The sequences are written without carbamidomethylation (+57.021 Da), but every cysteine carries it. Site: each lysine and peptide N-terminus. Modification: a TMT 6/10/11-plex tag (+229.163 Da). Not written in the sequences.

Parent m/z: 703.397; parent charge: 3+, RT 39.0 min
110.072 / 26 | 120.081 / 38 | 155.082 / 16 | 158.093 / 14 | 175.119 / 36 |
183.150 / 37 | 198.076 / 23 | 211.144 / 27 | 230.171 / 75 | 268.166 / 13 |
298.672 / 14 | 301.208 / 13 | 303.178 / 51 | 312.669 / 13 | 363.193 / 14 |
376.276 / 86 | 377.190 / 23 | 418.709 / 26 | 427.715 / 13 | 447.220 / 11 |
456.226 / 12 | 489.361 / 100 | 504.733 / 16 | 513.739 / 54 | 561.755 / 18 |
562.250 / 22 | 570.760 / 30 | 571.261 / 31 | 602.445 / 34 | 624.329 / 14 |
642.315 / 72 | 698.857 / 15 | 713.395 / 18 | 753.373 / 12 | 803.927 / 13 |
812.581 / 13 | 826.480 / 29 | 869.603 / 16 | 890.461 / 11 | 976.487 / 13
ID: HNE(me)ETGDNVGPLIIK
Assignment confidence: 0.85
PTMs: methylation on E3
Molecular formula: C87[13C]8H156N22[15N]2O29
Explained intensity: 66%
Bond coverage: 11 of 14
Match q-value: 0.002
From protein: CDGSH iron-sulfur domain-containing protein 1 (Cisd1, Q91WS0)
Protein's organism: Mus musculus
Order not shown by the fragments: H1-E3, P11-L12
Ions assigned: {"489.361": "y2", "376.276": "y1", "230.171": "whole tag", "513.739": "b7²⁺", "183.150": "int PL-CO", "602.445": "y3", "571.261": "b8²⁺ iso1", "570.760": "b8²⁺", "211.144": "int PL", "418.709": "b5-H2O²⁺", "110.072": "immonium H", "377.190": "b4²⁺", "562.250": "b8-NH3²⁺", "561.755": "b8-H2O²⁺", "155.082": "int GP", "869.603": "y6", "504.733": "b7-H2O²⁺", "624.329": "b3", "312.669": "b3²⁺", "812.581": "y5", "268.166": "int GPL", "427.715": "b5²⁺", "753.373": "b4", "456.226": "b6²⁺", "447.220": "b6-H2O²⁺"}

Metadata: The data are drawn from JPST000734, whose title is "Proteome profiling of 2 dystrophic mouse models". The material is from Mus musculus. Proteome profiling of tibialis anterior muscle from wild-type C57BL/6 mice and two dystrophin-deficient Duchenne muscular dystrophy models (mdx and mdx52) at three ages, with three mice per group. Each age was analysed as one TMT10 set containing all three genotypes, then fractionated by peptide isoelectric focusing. Recorded for this sample: strain: C57BL/6 background; material: tibialis anterior muscle; health: mixed: healthy and Duchenne muscular dystrophy models; time: 80 weeks of age; multiplexed genotypes: wild type, mdx, mdx52 (3 mice each); fraction: IEF fraction 57. Protein digestion was performed with trypsin. The instrument in this experiment was Q Exactive; ions were fragmented by HCD.